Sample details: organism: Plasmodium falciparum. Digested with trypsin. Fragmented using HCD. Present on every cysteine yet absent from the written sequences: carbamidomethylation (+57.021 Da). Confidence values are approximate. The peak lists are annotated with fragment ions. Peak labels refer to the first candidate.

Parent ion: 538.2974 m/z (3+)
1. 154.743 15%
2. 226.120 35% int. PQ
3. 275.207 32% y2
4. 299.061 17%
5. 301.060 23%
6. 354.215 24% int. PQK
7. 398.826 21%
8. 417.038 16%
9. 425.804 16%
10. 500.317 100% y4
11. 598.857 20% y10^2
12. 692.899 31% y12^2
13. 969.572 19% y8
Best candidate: GGNSTNINKNIPQKK, 90%
Mods: none | Calculated mass: 1611.8693 Da | Precursor error: +0.7 ppm | Bond coverage: 5 of 14 | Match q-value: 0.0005 | Order not shown by the fragments: G1-N3, S4-T5, N6-I7, N8-I11, P12-Q13